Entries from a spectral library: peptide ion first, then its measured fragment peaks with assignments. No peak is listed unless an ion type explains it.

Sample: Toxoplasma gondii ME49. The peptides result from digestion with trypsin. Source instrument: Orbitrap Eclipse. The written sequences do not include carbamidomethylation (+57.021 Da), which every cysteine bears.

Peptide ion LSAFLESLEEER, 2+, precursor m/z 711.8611
<pre>
120.081  55.5 = imm. F
173.129  12.1 = a_2
175.119  16.4 = y_1
183.113  22.0 = b_2-H2O
191.118  12.5 = internal-AF-CO
201.123  19.1 = b_2
219.114  13.1 = internal-AF
254.150  33.7 = b_3-H2O
272.162  13.7 = b_3
306.145  14.2 = internal-SAF
419.231  13.3 = b_4
562.246  14.2 = y_4
762.367  63.0 = y_6
873.402  15.2 = y_7-H2O
891.408  99.0 = y_7
1004.492  100.0 = y_8
1151.560  51.3 = y_9
1222.611  28.0 = y_10
1309.625  12.3 = y_11
</pre>
Confidence in the match: 0.99

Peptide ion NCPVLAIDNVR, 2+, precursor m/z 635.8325
<pre>
87.055  3.6 = a_1
133.042  3.6 = imm. C(cam)
169.133  10.3 = internal-PV-CO
175.119  9.9 = y_1
197.127  7.7 = internal-PV
247.085  3.7 = a_2
275.081  22.9 = b_2
310.211  4.8 = internal-PVL
381.250  4.6 = internal-PVLA
388.230  26.0 = y_3
498.797  4.1 = y_9²⁺
503.257  20.5 = y_4
616.342  15.6 = y_5
687.378  30.5 = y_6
800.461  35.6 = y_7
899.529  7.7 = y_8
996.582  100.0 = y_9
</pre>
Confidence in the match: 0.99

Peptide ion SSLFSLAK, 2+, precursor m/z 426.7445
<pre>
84.080  14.9 = imm. K-NH3
86.096  100.0 = imm. L/I
120.080  27.1 = imm. F
129.102  18.9 = y_1-H2O
130.085  8.6 = y_1-NH3
147.076  45.6 = a_2
147.112  21.3 = y_1
157.060  4.4 = b_2-H2O
175.071  23.8 = b_2
200.139  5.3 = y_2-H2O
201.123  13.9 = y_2-NH3
218.150  34.9 = y_2
233.165  10.2 = internal-LF-CO
235.108  7.6 = internal-FS
261.159  6.7 = internal-LF
270.145  12.7 = b_3-H2O
272.162  5.2 = internal-SLA
330.181  29.3 = internal-SLF-H2O
331.234  16.6 = y_3
348.192  21.7 = internal-SLF
418.266  39.4 = y_4
419.229  7.9 = internal-FSLA
547.325  5.4 = y_5-H2O
565.335  71.4 = y_5
678.419  38.0 = y_6
765.451  9.3 = y_7
</pre>
Confidence in the match: 0.99

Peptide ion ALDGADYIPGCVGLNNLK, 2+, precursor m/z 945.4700
<pre>
129.102  1.8 = y_1-H2O
136.075  3.6 = imm. Y
157.133  2.6 = a_2
185.128  2.0 = b_2
244.093  4.3 = internal-DGA
357.178  1.8 = b_4
359.120  5.4 = internal-DGAD
407.156  2.0 = internal-GADY
488.284  4.1 = y_4
525.232  3.4 = b_6-H2O
543.244  4.4 = b_6
658.391  8.0 = y_6
678.309  2.9 = a_7
688.298  3.0 = b_7-H2O
706.307  9.3 = b_7
757.459  3.1 = y_7
819.393  2.7 = b_8
974.514  5.1 = y_9
1054.540  10.3 = y_10-NH3
1071.564  100.0 = y_10
1184.646  10.9 = y_11
1347.710  4.9 = y_12
1462.738  4.8 = y_13
</pre>
Confidence in the match: 0.90